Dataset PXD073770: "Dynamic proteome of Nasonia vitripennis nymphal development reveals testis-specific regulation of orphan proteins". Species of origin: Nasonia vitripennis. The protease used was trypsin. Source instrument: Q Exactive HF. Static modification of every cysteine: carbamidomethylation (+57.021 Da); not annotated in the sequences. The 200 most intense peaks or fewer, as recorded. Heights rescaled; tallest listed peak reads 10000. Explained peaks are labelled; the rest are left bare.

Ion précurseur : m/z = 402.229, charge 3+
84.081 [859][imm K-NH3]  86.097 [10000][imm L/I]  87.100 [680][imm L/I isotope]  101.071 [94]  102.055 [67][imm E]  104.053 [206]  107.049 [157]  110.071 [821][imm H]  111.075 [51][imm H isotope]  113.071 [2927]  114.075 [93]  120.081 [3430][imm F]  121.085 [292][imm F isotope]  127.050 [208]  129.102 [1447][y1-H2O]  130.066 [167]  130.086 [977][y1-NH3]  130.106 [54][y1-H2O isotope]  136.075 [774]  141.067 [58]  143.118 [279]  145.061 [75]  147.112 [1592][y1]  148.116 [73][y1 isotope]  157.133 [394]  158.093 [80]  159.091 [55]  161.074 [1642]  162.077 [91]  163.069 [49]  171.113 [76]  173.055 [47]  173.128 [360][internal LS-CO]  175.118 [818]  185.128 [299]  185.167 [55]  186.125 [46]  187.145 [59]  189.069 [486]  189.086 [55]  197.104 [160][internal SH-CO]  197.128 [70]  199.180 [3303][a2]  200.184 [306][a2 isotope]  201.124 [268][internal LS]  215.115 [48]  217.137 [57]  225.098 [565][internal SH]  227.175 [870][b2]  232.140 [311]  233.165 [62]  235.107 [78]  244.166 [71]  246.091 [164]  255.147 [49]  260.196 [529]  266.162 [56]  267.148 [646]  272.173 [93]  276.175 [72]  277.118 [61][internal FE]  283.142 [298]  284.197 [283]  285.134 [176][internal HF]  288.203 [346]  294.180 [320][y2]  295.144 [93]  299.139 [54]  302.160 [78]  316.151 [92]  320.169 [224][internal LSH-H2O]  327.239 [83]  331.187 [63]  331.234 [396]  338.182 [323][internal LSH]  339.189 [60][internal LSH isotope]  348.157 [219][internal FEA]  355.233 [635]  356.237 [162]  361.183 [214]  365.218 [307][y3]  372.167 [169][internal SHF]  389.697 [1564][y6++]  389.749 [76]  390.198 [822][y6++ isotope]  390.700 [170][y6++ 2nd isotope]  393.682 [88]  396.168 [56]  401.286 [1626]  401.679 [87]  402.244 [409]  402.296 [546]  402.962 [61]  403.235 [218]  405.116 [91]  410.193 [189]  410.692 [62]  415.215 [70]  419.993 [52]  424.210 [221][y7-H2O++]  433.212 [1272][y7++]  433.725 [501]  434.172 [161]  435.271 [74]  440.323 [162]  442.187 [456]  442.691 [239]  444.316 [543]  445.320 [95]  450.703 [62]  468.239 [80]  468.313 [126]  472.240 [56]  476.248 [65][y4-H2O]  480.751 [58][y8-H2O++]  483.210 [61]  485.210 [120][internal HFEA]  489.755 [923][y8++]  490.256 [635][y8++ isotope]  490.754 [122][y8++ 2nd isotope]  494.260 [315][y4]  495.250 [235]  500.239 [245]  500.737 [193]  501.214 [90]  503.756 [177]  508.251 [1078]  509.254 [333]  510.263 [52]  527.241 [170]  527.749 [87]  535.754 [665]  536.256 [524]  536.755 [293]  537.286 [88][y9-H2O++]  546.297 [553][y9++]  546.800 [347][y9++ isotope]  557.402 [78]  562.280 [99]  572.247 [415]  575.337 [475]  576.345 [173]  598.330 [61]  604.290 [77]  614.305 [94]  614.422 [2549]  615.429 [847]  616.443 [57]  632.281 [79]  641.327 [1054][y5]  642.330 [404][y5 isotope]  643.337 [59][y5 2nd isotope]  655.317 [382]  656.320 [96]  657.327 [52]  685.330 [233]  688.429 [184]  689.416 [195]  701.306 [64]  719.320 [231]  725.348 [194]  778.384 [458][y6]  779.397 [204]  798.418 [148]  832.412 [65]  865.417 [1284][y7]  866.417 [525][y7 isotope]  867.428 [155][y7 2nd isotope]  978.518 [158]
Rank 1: ILLSHFEAFK
Confidence: almost certain, 99%
Modifications: none
Molecular formula: C59H89N13O14
Theoretical neutral mass: 1203.6652 Da
Protein match: Uncharacterized protein (A0A7M7QY84)
Location: 547-556
Organism: Nasonia vitripennis
Order not fixed by the main ion series: none